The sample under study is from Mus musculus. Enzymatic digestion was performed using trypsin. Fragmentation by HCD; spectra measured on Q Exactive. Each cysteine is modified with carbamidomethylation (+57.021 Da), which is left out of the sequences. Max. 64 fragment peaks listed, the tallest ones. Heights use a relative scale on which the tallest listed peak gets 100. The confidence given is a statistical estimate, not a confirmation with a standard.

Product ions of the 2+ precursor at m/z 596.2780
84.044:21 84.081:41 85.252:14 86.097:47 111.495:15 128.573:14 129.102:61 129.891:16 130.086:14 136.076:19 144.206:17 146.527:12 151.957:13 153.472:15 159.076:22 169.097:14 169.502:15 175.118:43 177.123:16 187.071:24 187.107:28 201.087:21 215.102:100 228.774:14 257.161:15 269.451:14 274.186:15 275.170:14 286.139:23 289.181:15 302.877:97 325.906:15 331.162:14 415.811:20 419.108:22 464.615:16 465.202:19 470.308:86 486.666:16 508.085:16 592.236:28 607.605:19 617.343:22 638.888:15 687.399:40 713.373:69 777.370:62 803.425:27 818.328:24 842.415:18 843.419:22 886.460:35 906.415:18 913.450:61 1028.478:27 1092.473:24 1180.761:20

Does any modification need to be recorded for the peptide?
Yes: oxidation on M6.

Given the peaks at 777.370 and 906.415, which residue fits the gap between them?
Gap 129.045: glutamate (E), residue mass 129.043.

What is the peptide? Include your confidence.
VDAECM[Oxidation]PVVR - high

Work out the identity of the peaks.
175.118 = y1 +R | 274.186 = y2 +V | 470.308 = y4 +PV | 617.343 = y5 +M[Oxidation] | 777.370 = y6 +C | 906.415 = y7 +E | 1092.473 = y9 +DA | 215.102 = b2 +VD | 286.139 = b3 +A | 257.161 = y2-NH3 | 713.373 = y6-CH4SO | 842.415 = y7-CH4SO | 913.450 = y8-CH4SO | 1028.478 = y9-CH4SO | 187.107 = a2 | 84.044 = imm(E-H2O)

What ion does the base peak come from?
The signal at m/z 215.102 corresponds to b2, namely the first 2 residues (VD), charge 1+.

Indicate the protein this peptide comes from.
Galectin-3-binding protein (Lgals3bp, Q07797), residues 197 to 206.

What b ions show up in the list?
b2 and b3.